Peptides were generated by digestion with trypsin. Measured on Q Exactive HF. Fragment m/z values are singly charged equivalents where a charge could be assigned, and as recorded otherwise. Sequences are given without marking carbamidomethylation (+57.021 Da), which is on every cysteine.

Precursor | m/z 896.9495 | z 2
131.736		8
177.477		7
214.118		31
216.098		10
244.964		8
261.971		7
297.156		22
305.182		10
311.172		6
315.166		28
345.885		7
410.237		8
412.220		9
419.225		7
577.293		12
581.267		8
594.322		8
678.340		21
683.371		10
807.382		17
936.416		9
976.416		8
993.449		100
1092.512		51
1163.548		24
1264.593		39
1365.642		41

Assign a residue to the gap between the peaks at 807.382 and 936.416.
The residue mass of glutamate (E) is 129.043, which matches the gap of 129.034.

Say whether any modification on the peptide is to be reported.
No, none to report.

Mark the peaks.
{"y3": 305.18, "y4": 419.23, "y6": 577.29, "y7": 678.34, "y8": 807.38, "y9": 936.42, "y10": 993.45, "y11": 1092.51, "y12": 1163.55, "y13": 1264.59, "y14": 1365.64, "b2": 214.12, "b3": 315.17, "y10-NH3": 976.42, "b3-H2O": 297.16, "b4-H2O": 410.24, "b7-H2O": 683.37, "int(NT)": 216.10}

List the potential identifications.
{"VNTLTTAVGEETGTNTGK": "99%"}

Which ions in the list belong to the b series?
b2 and b3.

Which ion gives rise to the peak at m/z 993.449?
m/z: 993.449 | Ion: y10 | Description: the last 10 residues (GEETGTNTGK), charge 1+

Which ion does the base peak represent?
Identity of m/z 993.449: y10 - the last 10 residues (GEETGTNTGK), charge 1+.

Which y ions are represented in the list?
y3, y4, y6, y7, y8, y9, y10, y11, y12, y13 and y14.